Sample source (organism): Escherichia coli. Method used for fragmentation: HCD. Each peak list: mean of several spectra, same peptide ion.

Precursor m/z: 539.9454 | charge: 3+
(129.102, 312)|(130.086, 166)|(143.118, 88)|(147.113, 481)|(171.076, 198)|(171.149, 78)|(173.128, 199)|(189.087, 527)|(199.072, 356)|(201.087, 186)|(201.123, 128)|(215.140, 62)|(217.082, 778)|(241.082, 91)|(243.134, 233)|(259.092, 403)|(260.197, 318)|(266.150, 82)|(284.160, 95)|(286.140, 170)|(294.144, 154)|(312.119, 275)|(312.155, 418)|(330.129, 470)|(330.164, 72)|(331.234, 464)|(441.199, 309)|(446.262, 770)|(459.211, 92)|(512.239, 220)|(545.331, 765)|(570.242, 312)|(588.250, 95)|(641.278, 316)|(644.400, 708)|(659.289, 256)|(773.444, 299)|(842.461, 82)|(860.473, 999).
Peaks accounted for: 147.113: y1+ +K, 260.197: y2+ +L, 331.234: y3+ +A, 446.262: y4+ +N(deam), 545.331: y5+ +V, 644.400: y6+ +V, 773.444: y7+ +E, 860.473: y8+ +S, 217.082: b2+ +ES, 330.164: b3+ +I, 459.211: b4+ +E, 588.250: b5+ +E, 659.289: b6+ +A, 129.102: y1-H2O+, 130.086: y1-NH3+, 842.461: y8-H2O+, 199.072: b2-H2O+, 312.155: b3-H2O+, 441.199: b4-H2O+, 570.242: b5-H2O+, 641.278: b6-H2O+, 189.087: a2+, 173.128: SI-CO internal, 201.087: EA internal, 201.123: SI internal, 215.140: IE-CO internal, 241.082: EE-H2O internal, 243.134: IE internal, 259.092: EE internal, 286.140: VN(deam)A internal, 312.119: EEA-H2O internal, 330.129: EEA internal
ID: ESIEEAVSEVVN(deam)ALK
P(correct): 0.99
Monoisotopic mass: 1616.8145 Da; Share of listed intensity explained: 92%; Cleavages seen: 13 of 14; Protein match: Energy-dependent translational throttle protein EttA (ettA, P0A9W3); Position in protein: 88-102; Species: Escherichia coli; Stretches of unproven order: E1-S2